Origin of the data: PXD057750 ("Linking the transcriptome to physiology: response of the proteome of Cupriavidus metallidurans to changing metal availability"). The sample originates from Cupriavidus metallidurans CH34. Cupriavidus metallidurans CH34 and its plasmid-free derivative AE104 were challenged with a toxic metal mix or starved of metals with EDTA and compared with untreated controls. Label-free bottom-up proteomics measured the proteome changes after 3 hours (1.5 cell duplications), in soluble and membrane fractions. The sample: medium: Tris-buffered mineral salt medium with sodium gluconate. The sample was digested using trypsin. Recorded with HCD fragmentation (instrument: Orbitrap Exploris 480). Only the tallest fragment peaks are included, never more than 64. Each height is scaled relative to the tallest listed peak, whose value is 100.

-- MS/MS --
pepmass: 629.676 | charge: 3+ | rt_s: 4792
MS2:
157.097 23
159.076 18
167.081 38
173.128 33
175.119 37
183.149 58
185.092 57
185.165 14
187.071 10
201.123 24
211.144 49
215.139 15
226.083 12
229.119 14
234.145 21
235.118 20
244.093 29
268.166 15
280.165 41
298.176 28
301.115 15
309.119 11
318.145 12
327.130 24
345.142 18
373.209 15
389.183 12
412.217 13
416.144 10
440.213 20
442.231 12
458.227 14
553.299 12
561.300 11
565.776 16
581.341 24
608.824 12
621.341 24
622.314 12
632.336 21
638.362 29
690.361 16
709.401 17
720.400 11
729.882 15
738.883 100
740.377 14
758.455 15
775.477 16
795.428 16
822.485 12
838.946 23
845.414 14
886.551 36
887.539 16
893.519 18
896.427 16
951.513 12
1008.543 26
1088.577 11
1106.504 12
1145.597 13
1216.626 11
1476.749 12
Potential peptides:
- LPSLPYAHDALAPH(+57.02)ISK	moderate, 70%
Precursor neutral mass: 1886.006 Da
Peak assignments: 738.88 y13++, 183.15 a2, 185.09 int. PS, 211.14 b2, 280.17 b3-H2O, 167.08 int. PS-H2O, 173.13 int. SL-CO, 638.36 y5, 298.18 b3, 1008.54 y9, 201.12 int. SL, 621.34 y5-NH3, 838.95 y15++, 157.10 int. PS-CO, 234.15 y2, 159.08 int. DA-CO, 893.52 y8, 709.40 y6, 690.36 y12++, 795.43 y14++, 729.88 y13-H2O++, 1145.60 y10, 608.82 y11++, 1476.75 y13, 822.49 y7, 1216.63 y11, 187.07 int. DA